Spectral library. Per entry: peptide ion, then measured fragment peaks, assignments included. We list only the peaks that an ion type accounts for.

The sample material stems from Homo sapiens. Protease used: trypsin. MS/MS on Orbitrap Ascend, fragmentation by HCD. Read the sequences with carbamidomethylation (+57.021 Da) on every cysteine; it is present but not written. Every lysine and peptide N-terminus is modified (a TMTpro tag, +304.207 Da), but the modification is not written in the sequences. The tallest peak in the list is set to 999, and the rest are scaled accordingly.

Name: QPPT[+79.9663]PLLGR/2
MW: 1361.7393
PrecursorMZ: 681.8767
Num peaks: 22
158.092 17 y_1-NH3
175.119 39 y_1
183.149 14 int. PL-CO
211.144 14 int. PL
232.140 41 y_2
305.213 30 whole tag
328.197 15 y_3-NH3
345.224 23 y_3
376.126 12 int. PPT[+79.9663]
405.277 67 a_1
433.272 454 b_1
530.325 18 b_2
538.334 14 y_5-NH3
555.360 461 y_5
632.888 999 precursor-H3PO4++
638.397 39 y_6-H3PO4
672.872 16 precursor-H2O++
710.415 177 b_4-H3PO4
735.450 16 y_7-H3PO4
832.502 117 y_8-H3PO4
920.551 10 b_6-H3PO4
930.479 57 y_8
Confidence in the match: 99%

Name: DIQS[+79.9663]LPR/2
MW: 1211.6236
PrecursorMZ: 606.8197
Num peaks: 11
175.119 19 y_1
255.145 30 y_2-NH3
272.171 34 y_2
385.255 15 y_3
420.241 43 b_1
533.325 12 b_2
557.830 999 precursor-H3PO4++
661.385 10 b_3
695.419 98 y_6-H3PO4
730.405 25 b_4-H3PO4
843.489 35 b_5-H3PO4
Confidence in the match: 99%

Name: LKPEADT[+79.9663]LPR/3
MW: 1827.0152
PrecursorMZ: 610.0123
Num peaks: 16
175.119 31 y_1
255.145 33 y_2-NH3
272.171 70 y_2
305.214 24 whole tag
385.255 33 y_3
418.298 24 b_1
425.804 43 b_2++
468.293 63 y_4-H3PO4
538.851 22 b_4++
577.353 999 precursor-H3PO4+++
631.884 72 b_6++
654.357 26 y_6-H3PO4
656.881 27 y_9-H3PO4++
673.403 68 b_7-H3PO4++
729.945 36 b_8-H3PO4++
880.451 71 y_8-H3PO4
Confidence in the match: 99%

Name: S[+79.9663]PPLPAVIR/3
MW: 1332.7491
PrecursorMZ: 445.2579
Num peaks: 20
158.092 21 y_1-NH3
175.119 179 y_1
268.165 117 int. PAV
278.184 171 y_5++
288.203 30 y_2
305.214 14 whole tag
370.245 24 y_3-NH3
381.249 18 int. LPAV
387.271 99 y_3
458.308 202 y_4
471.288 179 b_2-H3PO4
472.212 49 b_1
538.334 61 y_5-NH3
555.360 999 y_5
569.265 24 b_2
668.445 38 y_6
681.425 60 b_4-H3PO4
751.407 13 a_4
765.497 20 y_7
779.401 20 b_4
Confidence in the match: 99%

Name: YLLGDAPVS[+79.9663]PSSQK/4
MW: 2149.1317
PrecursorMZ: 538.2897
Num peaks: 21
198.087 45 int. SQ-H2O
216.098 58 int. SQ
286.139 60 int. LGD
341.146 47 int. GDAP
364.126 80 int. PVS[+79.9663]
451.320 426 y_1
460.262 127 y_6-H3PO4++
468.278 533 b_1
558.323 189 y_8-H3PO4++
562.353 50 y_2-NH3
579.382 96 y_2
581.362 999 b_2
593.840 46 y_9-H3PO4++
607.312 119 y_8++
666.411 124 y_3
694.446 138 b_3
751.466 60 b_4
753.445 74 y_4
850.495 107 y_5
866.494 166 b_5
937.526 67 b_6
Confidence in the match: 99%